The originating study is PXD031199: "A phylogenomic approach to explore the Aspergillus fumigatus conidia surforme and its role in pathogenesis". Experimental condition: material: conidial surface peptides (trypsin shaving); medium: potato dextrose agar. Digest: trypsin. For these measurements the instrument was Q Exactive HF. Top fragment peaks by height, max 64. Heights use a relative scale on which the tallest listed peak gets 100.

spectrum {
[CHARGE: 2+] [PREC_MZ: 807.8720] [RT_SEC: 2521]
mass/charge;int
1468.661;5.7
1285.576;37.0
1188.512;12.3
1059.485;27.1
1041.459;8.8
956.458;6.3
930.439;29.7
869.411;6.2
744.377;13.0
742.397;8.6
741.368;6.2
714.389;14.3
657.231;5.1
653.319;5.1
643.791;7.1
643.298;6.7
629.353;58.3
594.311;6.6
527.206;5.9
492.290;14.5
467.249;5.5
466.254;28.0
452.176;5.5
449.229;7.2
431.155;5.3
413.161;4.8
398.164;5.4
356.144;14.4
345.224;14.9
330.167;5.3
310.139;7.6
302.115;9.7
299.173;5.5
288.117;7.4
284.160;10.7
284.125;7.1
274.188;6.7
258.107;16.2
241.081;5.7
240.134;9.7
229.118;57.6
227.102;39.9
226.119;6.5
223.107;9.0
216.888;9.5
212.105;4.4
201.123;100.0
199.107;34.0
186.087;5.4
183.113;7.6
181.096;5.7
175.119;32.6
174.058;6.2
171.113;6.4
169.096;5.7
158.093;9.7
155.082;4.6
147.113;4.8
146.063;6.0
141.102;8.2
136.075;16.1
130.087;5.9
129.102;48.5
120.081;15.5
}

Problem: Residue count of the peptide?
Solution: 14 residues in total.

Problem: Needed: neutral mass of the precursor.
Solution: The expression (m/z − 1.00728) × 2 evaluates to 1613.729 Da.

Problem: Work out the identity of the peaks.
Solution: 175.119: y1 +R, 274.188: y2 +V, 345.224: y3 +A, 492.290: y4 +F, 629.353: y5 +H, 744.377: y6 +D, 930.439: y8 +GE, 1059.485: y9 +E, 1188.512: y10 +E, 1285.576: y11 +P, 643.298: y11(2+), 229.118: b2 +DL, 330.167: b3 +T, 158.093: y1-NH3, 1041.459: y9-H2O, 741.368: y13-H2O(2+), 201.123: a2, 171.113: internal AV, 181.096: internal TP-H2O, 199.107: internal TP, 227.102: internal PE, 356.144: internal PEE, 657.231: internal PEEGED, 120.081: Imm-F

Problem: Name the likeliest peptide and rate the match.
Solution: DLTPEEGEDHFAVR (prob. 0.99)

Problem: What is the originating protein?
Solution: Acylphosphatase (IFM60648_05711, A0ABQ1AEP8, Aspergillus lentulus), residues 78 to 91.